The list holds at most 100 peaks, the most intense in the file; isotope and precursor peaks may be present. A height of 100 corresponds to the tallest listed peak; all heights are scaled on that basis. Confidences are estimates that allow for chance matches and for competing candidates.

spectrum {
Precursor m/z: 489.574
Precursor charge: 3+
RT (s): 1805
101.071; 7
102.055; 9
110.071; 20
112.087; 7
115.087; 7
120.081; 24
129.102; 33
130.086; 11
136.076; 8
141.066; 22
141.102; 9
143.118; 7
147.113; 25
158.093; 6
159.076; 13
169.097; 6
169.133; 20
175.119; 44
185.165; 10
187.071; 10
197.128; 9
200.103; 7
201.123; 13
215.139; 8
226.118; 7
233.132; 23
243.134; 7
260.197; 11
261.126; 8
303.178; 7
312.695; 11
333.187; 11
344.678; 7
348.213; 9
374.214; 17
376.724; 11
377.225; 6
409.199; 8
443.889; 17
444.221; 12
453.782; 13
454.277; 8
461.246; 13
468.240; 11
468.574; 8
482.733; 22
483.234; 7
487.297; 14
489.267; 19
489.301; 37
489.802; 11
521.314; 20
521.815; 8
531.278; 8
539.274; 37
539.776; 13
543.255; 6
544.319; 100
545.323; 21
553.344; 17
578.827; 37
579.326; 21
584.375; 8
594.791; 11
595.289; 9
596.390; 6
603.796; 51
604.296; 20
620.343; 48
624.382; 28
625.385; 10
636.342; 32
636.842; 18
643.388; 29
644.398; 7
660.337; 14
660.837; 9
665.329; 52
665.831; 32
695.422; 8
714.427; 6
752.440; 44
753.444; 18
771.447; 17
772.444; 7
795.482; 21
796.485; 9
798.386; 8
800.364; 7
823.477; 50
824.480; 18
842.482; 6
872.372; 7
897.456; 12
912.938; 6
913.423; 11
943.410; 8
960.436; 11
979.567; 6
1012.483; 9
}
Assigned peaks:
| m/z | ion |
|---|---|
| 175.119 | y1+ |
| 344.678 | y5++ |
| 409.199 | y6++ |
| 482.733 | y7++ |
| 539.274 | y8++ |
| 603.796 | y9++ |
| 660.337 | y10++ |
| 261.126 | b2+ |
| 158.093 | y1-NH3+ |
| 800.364 | y6-NH3+ |
| 594.791 | y9-H2O++ |
| 197.128 | b2-CH4SO+ |
| 233.132 | a2+ |
| 468.240 | precursor-CH4SO+++ |
| 101.071 | imm Q |
| 102.055 | imm E |
| 112.087 | imm R-NH3 |
| 120.081 | imm F |
| 468.574 | precursor-CH4SO+++ iso1 |
| 483.234 | y7++ iso1 |
| 539.776 | y8++ iso1 |
| 595.289 | y9-H2O++ iso1 |
| 604.296 | y9++ iso1 |
| 660.837 | y10++ iso1 |
Interpretation: M[Oxidation]LELFEQNRDR [0.99]
Modified residues: oxidation on M1; Monoisotopic mass: 1465.6984 Da; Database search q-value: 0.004; Source protein: Thymidine kinase 2, mitochondrial (TK2, O00142); Protein's organism: Homo sapiens; Stretches of unproven order: Q7-D10
Looks chimeric with: TRPVVAAGAVGLAQR (3+, m/z 489.29): y2+ 303.178, y3+ 374.214, b4+ 454.277, y4+ 487.297, y5+ 544.319, b5+ 553.344, b6+ 624.382, y6+ 643.388, b7+ 695.422, y7+ 714.427, b8+ 752.440, y8+ 771.447, b9+ 823.477, y9+ 842.482, b11+ 979.567

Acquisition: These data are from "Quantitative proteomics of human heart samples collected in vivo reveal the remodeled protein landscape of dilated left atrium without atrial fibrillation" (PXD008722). Sample origin: Homo sapiens. Conditions of this sample: material: right atrium biopsy; clinical group: mitral valve regurgitation; fraction: 10. The digest was prepared with trypsin. Acquisition details: instrument Q Exactive, fragmentation HCD.